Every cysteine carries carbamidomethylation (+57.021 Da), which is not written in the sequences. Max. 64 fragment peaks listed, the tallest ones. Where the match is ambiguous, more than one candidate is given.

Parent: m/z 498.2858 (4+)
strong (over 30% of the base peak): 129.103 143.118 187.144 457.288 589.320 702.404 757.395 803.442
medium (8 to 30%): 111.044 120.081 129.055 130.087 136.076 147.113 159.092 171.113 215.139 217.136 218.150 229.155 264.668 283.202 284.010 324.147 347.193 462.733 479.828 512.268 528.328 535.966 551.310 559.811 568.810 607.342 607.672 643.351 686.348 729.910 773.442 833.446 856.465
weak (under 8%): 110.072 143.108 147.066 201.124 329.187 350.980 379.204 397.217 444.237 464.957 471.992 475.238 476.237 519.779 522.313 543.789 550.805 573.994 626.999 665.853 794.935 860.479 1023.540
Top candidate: AVTIFIRGGNKMIIEEAK, probability 0.99
Modifications: none | Mass error: +3.0 ppm | Intensity explained: 56% | Bonds covered: 11 of 17 | Protein match: T-complex protein 1 subunit epsilon (CCT5, P48643) | Taxon: Homo sapiens | Neutral mass: 1989.114 Da | Residues whose order the peaks leave open: A1-V2, T3-I4, I6-R7, G8-K11
Explained peaks:
147.113,y1
218.150,y2
347.193,y3
476.237,y4
589.320,y5
702.404,y6
833.446,y7
397.217,y11(3+)
729.910,y13(2+)
803.442,y14(2+)
535.966,y14(3+)
607.342,y16(3+)
171.113,b2
129.103,y1-H2O
130.087,y1-NH3
201.124,y2-NH3
794.935,y14-NH3(2+)
143.118,a2
187.144,int(TI-CO)
215.139,int(TI)
120.081,immonium F
607.672,y16(3+) 13C

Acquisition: Sample from Homo sapiens. Digest: trypsin. The fragments were produced by HCD.